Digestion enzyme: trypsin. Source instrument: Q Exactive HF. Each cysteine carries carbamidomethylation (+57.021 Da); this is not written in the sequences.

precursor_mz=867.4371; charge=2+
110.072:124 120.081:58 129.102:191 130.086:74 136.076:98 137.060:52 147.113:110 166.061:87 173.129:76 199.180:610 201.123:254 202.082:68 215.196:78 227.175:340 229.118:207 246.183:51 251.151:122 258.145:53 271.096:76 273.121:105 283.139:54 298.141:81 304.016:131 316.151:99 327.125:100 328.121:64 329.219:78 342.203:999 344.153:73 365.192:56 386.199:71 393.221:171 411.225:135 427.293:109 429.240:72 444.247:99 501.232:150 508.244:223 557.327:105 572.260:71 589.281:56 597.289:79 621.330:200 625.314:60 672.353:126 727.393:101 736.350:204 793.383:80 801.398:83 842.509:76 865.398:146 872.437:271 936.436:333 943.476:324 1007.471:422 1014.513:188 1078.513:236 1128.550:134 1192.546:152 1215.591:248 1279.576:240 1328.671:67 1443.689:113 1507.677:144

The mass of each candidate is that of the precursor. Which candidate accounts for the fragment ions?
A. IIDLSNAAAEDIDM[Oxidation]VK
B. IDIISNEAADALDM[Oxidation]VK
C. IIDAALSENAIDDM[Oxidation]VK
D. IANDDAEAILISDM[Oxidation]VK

A fits best. Matched b and y ion counts: 16 for A, 10 for B, 8 for C and 4 for D.

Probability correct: 99%
Fragment ions:
342.20 → b3
199.18 → a2
1007.47 → y9
227.18 → b2
936.44 → y8
943.48 → y9-CH4SO
872.44 → y8-CH4SO
201.12 → LS internal
1215.59 → y12-CH4SO
1279.58 → y12
1078.51 → y10
508.24 → y4
229.12 → ID internal
736.35 → y6
621.33 → y5
129.10 → y1-H2O
1014.51 → y10-CH4SO
393.22 → y3
1192.55 → y11
865.40 → y7
1507.68 → y14
1128.55 → y11-CH4SO
672.35 → y6-CH4SO
1443.69 → y14-CH4SO
147.11 → y1
557.33 → y5-CH4SO
273.12 → SNA internal
727.39 → b7
316.15 → DLS internal
444.25 → y4-CH4SO
801.40 → y7-CH4SO
298.14 → DLS-H2O internal
329.22 → y3-CH4SO
173.13 → LS-CO internal
130.09 → y1-NH3
202.08 → SN internal
1328.67 → y13-CH4SO
246.18 → y2